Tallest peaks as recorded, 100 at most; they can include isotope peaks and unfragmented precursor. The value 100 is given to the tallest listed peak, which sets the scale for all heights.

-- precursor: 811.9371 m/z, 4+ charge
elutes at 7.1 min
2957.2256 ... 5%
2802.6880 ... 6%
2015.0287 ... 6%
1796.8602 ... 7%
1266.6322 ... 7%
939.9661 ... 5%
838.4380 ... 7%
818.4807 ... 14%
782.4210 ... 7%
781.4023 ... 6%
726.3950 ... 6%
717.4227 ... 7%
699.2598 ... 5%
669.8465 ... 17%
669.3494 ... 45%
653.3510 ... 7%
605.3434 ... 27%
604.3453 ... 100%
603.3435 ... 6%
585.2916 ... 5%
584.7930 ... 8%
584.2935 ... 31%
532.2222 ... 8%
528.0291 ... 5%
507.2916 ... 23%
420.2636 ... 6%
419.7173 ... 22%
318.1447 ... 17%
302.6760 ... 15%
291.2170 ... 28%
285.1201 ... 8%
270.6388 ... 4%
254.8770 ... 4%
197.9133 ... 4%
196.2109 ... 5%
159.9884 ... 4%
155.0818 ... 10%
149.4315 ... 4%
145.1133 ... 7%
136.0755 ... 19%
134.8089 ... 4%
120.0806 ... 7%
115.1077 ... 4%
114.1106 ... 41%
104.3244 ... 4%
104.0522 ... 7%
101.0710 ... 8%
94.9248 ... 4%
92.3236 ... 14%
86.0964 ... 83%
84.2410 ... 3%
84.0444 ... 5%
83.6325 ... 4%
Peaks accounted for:
y1	291.2170
y2	420.2636
y3	507.2916
y4	604.3453
y4^2	302.6760
y5	717.4227
y6	818.4807
y10	1266.6322
b4^2	270.6388
b5	653.3510
b6	781.4023
b7	838.4380
b7^2	419.7173
b10^2	584.2935
b12^2	669.3494
b14^2	782.4210
internal PG	155.0818
internal PGY	318.1447
imm E-18	84.0444
imm L/I	86.0964
imm Q	101.0710
imm M	104.0522
imm Y	136.0755
reporter	114.1106
reporter	115.1077
b10^2 isotope	584.7930
b10^2 2nd isotope	585.2916
y4 isotope	605.3434
b12^2 isotope	669.8465
Candidate sequences: {"[+144.1021]-GHSNIQGLTDLGLLSQSLPGYMTLPSEK[+144.1021]": "99%"}
Formula: C137[13C]6H234N36[15N]2O45S | Theoretical neutral mass: 3243.7053 Da | Matched intensity: 81% | Bonds covered: 14 of 27 | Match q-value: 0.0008 | Order not fixed by the main ion series: G1-N4, L8-D10, L11-G12, S15-L18, P19-M22

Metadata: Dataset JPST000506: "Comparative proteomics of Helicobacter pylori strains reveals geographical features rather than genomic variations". Experimental condition: organism: Helicobacter pylori. Digestion enzyme: trypsin.